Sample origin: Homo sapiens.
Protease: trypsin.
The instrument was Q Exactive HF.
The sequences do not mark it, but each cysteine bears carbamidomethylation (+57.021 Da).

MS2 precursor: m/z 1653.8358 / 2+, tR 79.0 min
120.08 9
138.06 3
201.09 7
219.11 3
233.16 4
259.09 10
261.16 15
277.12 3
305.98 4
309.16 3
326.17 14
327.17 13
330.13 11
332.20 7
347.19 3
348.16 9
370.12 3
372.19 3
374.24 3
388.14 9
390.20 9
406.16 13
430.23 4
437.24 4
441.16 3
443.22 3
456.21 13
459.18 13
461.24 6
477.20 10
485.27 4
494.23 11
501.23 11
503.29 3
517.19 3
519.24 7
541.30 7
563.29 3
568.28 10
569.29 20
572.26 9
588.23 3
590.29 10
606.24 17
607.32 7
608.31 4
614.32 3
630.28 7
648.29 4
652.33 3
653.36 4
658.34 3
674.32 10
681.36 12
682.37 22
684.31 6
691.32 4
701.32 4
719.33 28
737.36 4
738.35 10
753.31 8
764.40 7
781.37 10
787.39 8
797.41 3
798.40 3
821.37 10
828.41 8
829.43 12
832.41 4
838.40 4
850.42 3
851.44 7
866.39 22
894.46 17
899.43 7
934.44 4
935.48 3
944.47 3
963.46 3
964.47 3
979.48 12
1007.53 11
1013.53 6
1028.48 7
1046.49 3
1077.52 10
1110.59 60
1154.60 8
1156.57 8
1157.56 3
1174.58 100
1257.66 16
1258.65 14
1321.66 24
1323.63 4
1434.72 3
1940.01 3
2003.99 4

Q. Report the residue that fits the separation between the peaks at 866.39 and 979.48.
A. A difference of 113.09 is observed; it matches leucine or isoleucine (L/I), residue mass 113.08.

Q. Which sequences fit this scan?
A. LFAEEEFLPLDPTQELIFPPELMIM(+15.99)AEK
Match confidence: 0.99

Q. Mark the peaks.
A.
120.08 imm. F
233.16 a2
261.16 b2
309.16 internal PTQ-H2O
326.17 internal PLD
327.17 internal PTQ
330.13 internal AEE
332.20 b3
347.19 y3
348.16 internal FAE
374.24 internal LIF
390.20 internal EFL
406.16 internal EEF
430.23 y4-CH4SO
437.24 internal PPEL
456.21 internal PTQE
459.18 internal AEEE
461.24 b4
477.20 y4-NH3
494.23 y4
503.29 internal ELIF
519.24 internal EEFL
568.28 internal PPELM
569.29 internal PTQEL
590.29 b5
652.33 internal PLDPTQ
681.36 internal PPELMI
682.37 internal PTQELI
701.32 b6-H2O
719.33 b6
738.35 y6
838.40 a7
851.44 y7
866.39 b7
894.46 y15-NH3^2
963.46 y8-NH3
964.47 y8-NH3 iso1
979.48 b8
1013.53 y9-CH4SO
1110.59 y10-CH4SO
1156.57 y10-H2O
1157.56 y10-NH3
1174.58 y10
1257.66 y11-CH4SO
1321.66 y11
1434.72 y12

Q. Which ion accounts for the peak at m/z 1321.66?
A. m/z 1321.66 is due to y11, that is, the last 11 residues (FPPELMIMAEK), charge 1+.